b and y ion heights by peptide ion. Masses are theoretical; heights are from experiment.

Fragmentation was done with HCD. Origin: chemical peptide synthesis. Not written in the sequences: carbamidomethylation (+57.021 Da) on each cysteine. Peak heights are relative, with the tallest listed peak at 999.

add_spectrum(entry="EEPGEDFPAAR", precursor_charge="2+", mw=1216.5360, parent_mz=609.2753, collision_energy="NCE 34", peaks=[
    (175.119,150,"y1"),
    (246.156,25,"y2"),
    (259.092,92,"b2"),
    (317.193,36,"y3"),
    (356.145,10,"b3"),
    (413.167,8,"b4"),
    (414.246,487,"y4"),
    (480.233,999,"y9²⁺"),
    (561.314,615,"y5"),
    (676.341,330,"y6"),
    (805.384,236,"y7"),
    (862.405,762,"y8"),
    (959.458,555,"y9")
])

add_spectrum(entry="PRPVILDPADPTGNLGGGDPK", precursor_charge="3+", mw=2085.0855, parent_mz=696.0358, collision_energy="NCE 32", peaks=[
    (147.113,160,"y1"),
    (180.100,48,"y3²⁺"),
    (244.166,997,"y2"),
    (254.161,179,"b2"),
    (396.242,163,"b7²⁺"),
    (407.706,8,"y9²⁺"),
    (416.214,8,"y4"),
    (444.769,47,"b8²⁺"),
    (450.282,167,"b4"),
    (473.235,83,"y5"),
    (480.287,58,"b9²⁺"),
    (506.757,40,"y11²⁺"),
    (530.257,282,"y6"),
    (537.801,153,"b10²⁺"),
    (563.366,303,"b5"),
    (636.851,67,"b12²⁺"),
    (643.341,185,"y7"),
    (665.362,50,"b13²⁺"),
    (676.450,198,"b6"),
    (705.828,34,"y15²⁺"),
    (722.383,34,"b14²⁺"),
    (791.477,999,"b7"),
    (814.405,156,"y9"),
    (868.447,12,"y18²⁺"),
    (888.530,13,"b8"),
    (915.453,103,"y10"),
    (921.971,13,"b19²⁺"),
    (959.567,75,"b9"),
    (1012.506,450,"y11"),
    (1074.594,345,"b10"),
    (1198.570,28,"y13"),
    (1295.623,14,"y14"),
    (1329.716,16,"b13")
])

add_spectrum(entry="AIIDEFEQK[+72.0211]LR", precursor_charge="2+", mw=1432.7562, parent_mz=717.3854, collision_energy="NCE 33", peaks=[
    (175.119,175,"y1"),
    (185.128,433,"b2"),
    (288.203,98,"y2"),
    (298.213,37,"b3"),
    (413.239,37,"b4"),
    (488.319,144,"y3"),
    (542.282,28,"b5"),
    (616.378,257,"y4"),
    (745.420,344,"y5"),
    (892.489,519,"y6"),
    (1021.531,385,"y7"),
    (1136.558,999,"y8"),
    (1249.642,582,"y9")
])

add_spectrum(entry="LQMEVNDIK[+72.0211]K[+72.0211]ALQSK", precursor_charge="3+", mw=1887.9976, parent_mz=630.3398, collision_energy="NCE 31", peaks=[
    (147.113,721,"y1"),
    (234.145,721,"y2"),
    (238.147,50,"y4²⁺"),
    (242.150,798,"b2"),
    (362.203,302,"y3"),
    (373.190,259,"b3"),
    (373.724,41,"y6²⁺"),
    (473.782,260,"y7²⁺"),
    (475.287,667,"y4"),
    (502.233,93,"b4"),
    (546.325,857,"y5"),
    (601.301,129,"b5"),
    (672.347,82,"b10²⁺"),
    (715.344,156,"b6"),
    (746.441,914,"y6"),
    (828.437,51,"b13²⁺"),
    (830.371,584,"b7"),
    (888.464,5,"y14²⁺"),
    (943.455,220,"b8"),
    (946.557,999,"y7"),
    (1059.641,105,"y8"),
    (1143.571,20,"b9"),
    (1174.668,66,"y9")
])

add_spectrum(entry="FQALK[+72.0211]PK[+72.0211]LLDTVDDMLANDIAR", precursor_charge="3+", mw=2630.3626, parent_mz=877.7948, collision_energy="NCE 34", peaks=[
    (175.119,264,"y1"),
    (246.156,136,"y2"),
    (276.134,425,"b2"),
    (347.171,405,"b3"),
    (359.240,320,"y3"),
    (460.255,147,"b4"),
    (474.267,115,"y4"),
    (479.274,63,"b7²⁺"),
    (588.310,376,"y5"),
    (659.347,801,"y6"),
    (660.372,484,"b5"),
    (700.395,23,"b11²⁺"),
    (757.424,48,"b6"),
    (772.431,591,"y7"),
    (903.472,367,"y8"),
    (957.540,110,"b7"),
    (987.019,41,"b16²⁺"),
    (1018.499,358,"y9"),
    (1070.625,104,"b8"),
    (1133.526,999,"y10"),
    (1183.708,54,"b9"),
    (1232.594,159,"y11"),
    (1333.642,172,"y12"),
    (1448.669,256,"y13"),
    (1561.753,94,"y14"),
    (1674.837,70,"y15")
])

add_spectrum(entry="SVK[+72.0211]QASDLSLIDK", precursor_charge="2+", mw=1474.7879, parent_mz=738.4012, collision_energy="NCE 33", peaks=[
    (147.113,299,"y1"),
    (187.108,194,"b2"),
    (262.140,376,"y2"),
    (375.224,266,"y3"),
    (387.224,454,"b3"),
    (515.282,56,"b4"),
    (575.340,243,"y5"),
    (586.320,44,"b5"),
    (645.351,166,"y11²⁺"),
    (688.424,180,"y6"),
    (803.451,116,"y7"),
    (890.483,448,"y8"),
    (961.520,999,"y9"),
    (1089.579,416,"y10"),
    (1289.695,277,"y11")
])

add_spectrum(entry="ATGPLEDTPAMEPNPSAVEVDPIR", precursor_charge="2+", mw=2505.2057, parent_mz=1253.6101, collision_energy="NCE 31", peaks=[
    (175.119,581,"y1"),
    (288.203,35,"y2"),
    (385.256,999,"y3"),
    (440.250,73,"b5"),
    (500.283,226,"y4"),
    (569.293,85,"b6"),
    (684.320,70,"b7"),
    (728.394,98,"y6"),
    (785.368,282,"b8"),
    (827.462,135,"y7"),
    (861.430,13,"y16²⁺"),
    (882.420,25,"b9"),
    (898.499,21,"y8"),
    (985.531,19,"y9"),
    (1082.584,195,"y10"),
    (1213.541,98,"b12"),
    (1293.680,295,"y12"),
    (1422.722,121,"y13"),
    (1624.800,13,"y15"),
    (1679.758,28,"b17"),
    (1721.853,490,"y16")
])

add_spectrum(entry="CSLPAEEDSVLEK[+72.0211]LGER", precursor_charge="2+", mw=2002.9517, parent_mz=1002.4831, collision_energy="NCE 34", peaks=[
    (175.119,297,"y1"),
    (361.183,214,"y3"),
    (474.267,124,"y4"),
    (674.383,257,"y5"),
    (803.426,189,"y6"),
    (822.410,184,"y14²⁺"),
    (850.906,184,"b15²⁺"),
    (878.952,42,"y15²⁺"),
    (916.510,474,"y7"),
    (1015.578,165,"y8"),
    (1102.610,448,"y9"),
    (1217.637,337,"y10"),
    (1346.680,403,"y11"),
    (1475.722,281,"y12"),
    (1546.760,245,"y13"),
    (1643.812,999,"y14"),
    (1700.805,999,"b15"),
    (1756.896,47,"y15")
])

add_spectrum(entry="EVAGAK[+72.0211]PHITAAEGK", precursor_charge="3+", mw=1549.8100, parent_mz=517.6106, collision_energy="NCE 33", peaks=[
    (147.113,143,"y1"),
    (204.134,342,"y2"),
    (229.118,182,"b2"),
    (333.177,69,"y3"),
    (404.214,51,"y4"),
    (413.725,289,"y8²⁺"),
    (462.251,470,"y9²⁺"),
    (475.251,66,"y5"),
    (562.309,249,"y10²⁺"),
    (576.299,336,"y6"),
    (597.828,69,"y11²⁺"),
    (626.338,462,"y12²⁺"),
    (661.857,348,"y13²⁺"),
    (689.383,209,"y7"),
    (826.442,148,"y8"),
    (862.442,72,"b8"),
    (923.495,999,"y9"),
    (1123.611,33,"y10")
])